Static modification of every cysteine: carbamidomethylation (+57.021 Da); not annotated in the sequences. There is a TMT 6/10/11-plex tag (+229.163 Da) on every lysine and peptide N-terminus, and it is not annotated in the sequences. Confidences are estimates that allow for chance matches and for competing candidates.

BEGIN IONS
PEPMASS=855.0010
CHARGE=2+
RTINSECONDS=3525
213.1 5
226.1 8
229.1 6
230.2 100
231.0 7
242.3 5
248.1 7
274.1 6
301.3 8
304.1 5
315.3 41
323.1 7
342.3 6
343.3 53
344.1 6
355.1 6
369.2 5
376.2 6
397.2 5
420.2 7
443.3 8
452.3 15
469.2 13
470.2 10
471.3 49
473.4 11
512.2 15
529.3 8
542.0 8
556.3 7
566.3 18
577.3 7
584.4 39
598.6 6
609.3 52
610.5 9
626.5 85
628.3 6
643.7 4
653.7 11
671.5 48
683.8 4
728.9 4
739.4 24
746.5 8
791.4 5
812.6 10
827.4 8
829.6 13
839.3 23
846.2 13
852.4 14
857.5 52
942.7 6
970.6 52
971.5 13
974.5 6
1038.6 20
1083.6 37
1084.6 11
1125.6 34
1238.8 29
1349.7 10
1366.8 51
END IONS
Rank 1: IQLSWLLPPQER [almost certain]
Modified residues: only the fixed ones; Precursor mass error: -0.0 ppm; Explained intensity: 68%; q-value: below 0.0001; Protein: Receptor-type tyrosine-protein phosphatase F (Ptprf, A2A8L5); Measured neutral mass: 1707.987 Da
Annotated peaks:
y2: 304.1
a1: 315.3
b1: 343.3
a2: 443.3
b2: 471.3
y4: 529.3
a3: 556.3
b3-H2O: 566.3
b3: 584.4
y5-NH3: 609.3
y5-NH3 13C: 610.5
y5: 626.5
b4: 671.5
y6: 739.4
a5: 829.6
prec-H2O++: 846.2
y7: 852.4
b5: 857.5
a6: 942.7
b6: 970.6
b6 13C: 971.5
y8: 1038.6
b7: 1083.6
b7 13C: 1084.6
y9: 1125.6
y10: 1238.8
y11-NH3: 1349.7
y11: 1366.8

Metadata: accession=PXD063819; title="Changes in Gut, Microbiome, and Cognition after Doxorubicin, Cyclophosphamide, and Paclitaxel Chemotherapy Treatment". Sample source (organism): Mus musculus. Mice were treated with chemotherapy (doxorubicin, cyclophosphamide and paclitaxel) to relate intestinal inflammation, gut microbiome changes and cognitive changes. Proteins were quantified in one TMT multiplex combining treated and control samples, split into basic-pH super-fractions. Proteins were digested with trypsin. The measurements were made on Orbitrap Eclipse. Fragments were measured at unit resolution, so match them within 0.5 m/z.